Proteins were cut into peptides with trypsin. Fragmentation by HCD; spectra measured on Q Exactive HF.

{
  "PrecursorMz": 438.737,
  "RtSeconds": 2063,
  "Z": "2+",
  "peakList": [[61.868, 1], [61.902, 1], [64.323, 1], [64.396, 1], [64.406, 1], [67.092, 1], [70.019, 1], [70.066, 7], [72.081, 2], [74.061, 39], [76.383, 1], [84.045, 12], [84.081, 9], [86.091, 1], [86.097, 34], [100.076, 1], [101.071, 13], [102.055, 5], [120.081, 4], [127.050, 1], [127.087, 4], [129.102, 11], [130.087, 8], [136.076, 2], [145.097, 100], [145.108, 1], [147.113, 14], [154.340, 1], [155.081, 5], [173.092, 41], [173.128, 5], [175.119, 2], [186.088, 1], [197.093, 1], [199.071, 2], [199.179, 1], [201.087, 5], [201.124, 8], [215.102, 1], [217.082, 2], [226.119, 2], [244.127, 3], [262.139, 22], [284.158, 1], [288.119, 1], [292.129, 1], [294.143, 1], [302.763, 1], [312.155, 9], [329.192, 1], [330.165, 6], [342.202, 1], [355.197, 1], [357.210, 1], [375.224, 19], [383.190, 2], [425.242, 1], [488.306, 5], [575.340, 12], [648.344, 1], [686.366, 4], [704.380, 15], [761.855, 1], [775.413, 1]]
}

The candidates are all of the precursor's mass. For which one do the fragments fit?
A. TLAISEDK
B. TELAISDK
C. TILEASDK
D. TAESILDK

Choice D (TAESILDK). The number of matched b and y ions is 3 for A, 3 for B, 3 for C and 8 for D.

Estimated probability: 99%
Assignments: 147.11 = y1 | 262.14 = y2 | 375.22 = y3 | 488.31 = y4 | 575.34 = y5 | 704.38 = y6 | 775.41 = y7 | 173.09 = b2 | 129.10 = y1-H2O | 130.09 = y1-NH3 | 244.13 = y2-H2O | 357.21 = y3-H2O | 686.37 = y6-H2O | 155.08 = b2-H2O | 74.06 = a1 | 145.10 = a2 | 173.13 = SI-CO internal | 199.07 = ES-H2O internal | 201.09 = AE internal | 201.12 = SI internal | 217.08 = ES internal | 288.12 = AES internal | 312.16 = ESI-H2O internal | 330.17 = ESI internal | 342.20 = ILD internal | 84.05 = Imm-E-H2O | 84.08 = Imm-K-NH3 | 86.10 = Imm-L/I | 102.06 = Imm-E